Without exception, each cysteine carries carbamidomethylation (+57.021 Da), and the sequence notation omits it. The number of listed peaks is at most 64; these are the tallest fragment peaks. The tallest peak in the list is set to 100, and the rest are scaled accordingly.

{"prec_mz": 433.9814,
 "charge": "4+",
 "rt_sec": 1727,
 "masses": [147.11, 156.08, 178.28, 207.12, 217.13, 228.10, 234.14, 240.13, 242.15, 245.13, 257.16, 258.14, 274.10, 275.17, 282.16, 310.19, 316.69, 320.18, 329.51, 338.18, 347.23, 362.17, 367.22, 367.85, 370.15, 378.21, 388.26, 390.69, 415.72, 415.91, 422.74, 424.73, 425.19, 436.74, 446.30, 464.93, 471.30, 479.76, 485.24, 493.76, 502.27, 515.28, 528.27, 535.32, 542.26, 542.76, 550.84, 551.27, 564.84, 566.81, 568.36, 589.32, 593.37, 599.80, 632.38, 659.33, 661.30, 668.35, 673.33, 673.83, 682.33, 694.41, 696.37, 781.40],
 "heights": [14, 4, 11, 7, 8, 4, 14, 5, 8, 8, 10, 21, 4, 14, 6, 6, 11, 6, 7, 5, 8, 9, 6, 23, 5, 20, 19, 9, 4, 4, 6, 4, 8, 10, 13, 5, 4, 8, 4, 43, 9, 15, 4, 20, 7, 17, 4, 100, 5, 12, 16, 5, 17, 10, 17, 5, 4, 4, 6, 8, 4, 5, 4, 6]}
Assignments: 147.11 is y1, 217.13 is int. PF-CO, 242.15 is int. IQ, 245.13 is int. PF, 257.16 is y2-H2O, 258.14 is y2-NH3, 275.17 is y2, 316.69 is y5++, 329.51 is b8+++, 367.85 is b9+++, 388.26 is y3, 436.74 is b7++, 485.24 is b8-NH3++, 493.76 is b8++, 535.32 is y4, 542.26 is b9-H2O++, 542.76 is b9-NH3++, 551.27 is b9++, 599.80 is b10++, 632.38 is y5, 673.33 is b11++, 673.83 is b11++ 13C
Peptide call: RFHGRAFNDPFIQK
How sure: firm
Runners-up: nothing close
Mods: none | Calculated monoisotopic mass: 1731.8958 Da | Matched intensity: 56% | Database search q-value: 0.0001 | Neutral mass: 1731.896 Da | Residues the ladder does not order: R1-F7

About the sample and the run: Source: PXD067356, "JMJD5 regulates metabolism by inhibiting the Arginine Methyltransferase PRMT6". Organisms in this study: Homo sapiens and Mus musculus. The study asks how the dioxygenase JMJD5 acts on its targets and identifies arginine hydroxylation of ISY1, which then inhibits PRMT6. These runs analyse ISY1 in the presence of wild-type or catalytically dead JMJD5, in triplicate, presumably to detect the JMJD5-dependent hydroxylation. Conditions of this sample: genotype: JMJD5 wild type. The protease here was trypsin. Fragmentation: HCD; instrument: Orbitrap Fusion Lumos.